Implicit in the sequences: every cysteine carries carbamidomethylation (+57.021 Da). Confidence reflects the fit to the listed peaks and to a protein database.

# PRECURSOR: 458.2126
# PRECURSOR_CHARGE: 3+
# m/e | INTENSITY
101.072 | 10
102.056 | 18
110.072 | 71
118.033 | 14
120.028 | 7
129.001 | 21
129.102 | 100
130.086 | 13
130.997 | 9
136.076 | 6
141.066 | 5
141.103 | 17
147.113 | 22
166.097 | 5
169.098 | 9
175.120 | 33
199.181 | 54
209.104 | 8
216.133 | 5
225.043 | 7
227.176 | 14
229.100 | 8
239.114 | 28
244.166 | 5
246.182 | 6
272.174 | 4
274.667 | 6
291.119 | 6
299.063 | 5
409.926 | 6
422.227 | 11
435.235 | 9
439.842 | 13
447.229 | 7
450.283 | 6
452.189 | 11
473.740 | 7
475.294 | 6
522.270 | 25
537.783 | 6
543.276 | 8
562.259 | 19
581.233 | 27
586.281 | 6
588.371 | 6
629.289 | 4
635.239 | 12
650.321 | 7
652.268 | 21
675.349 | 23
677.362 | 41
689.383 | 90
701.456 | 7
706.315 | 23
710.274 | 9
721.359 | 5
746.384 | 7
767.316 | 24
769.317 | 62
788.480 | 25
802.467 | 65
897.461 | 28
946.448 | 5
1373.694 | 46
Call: HGQEEAAQSPYR
Estimated confidence: very high
Could also be: none close
Precursor error: -0.6 ppm; Cleavages seen: 7 of 11; Protein match: F-box only protein 6 (FBXO6, Q9NRD1); Residues: 276-287; Neutral mass: 1371.616 Da
Fragment matches:
m/z 175.120: y1
m/z 435.235: y3
m/z 522.270: y4
m/z 650.321: y5
m/z 721.359: y6
m/z 452.189: b4
m/z 581.233: b5
m/z 291.119: b5++
m/z 652.268: b6
m/z 635.239: b6-NH3
m/z 101.072: immonium Q
m/z 102.056: immonium E
m/z 110.072: immonium H
m/z 136.076: immonium Y

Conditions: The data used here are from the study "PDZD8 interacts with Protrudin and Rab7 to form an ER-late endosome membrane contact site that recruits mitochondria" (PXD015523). Species of origin: Homo sapiens. Recorded for this sample: strain: HCT116; material: cells; treatment: DSP crosslinking; extract: immunoprecipitation, on-bead tryptic digest. The peptides result from digestion with trypsin. Mass spectrometer: Q Exactive Plus. Fragment m/z values are singly charged equivalents where a charge could be assigned, and as recorded otherwise.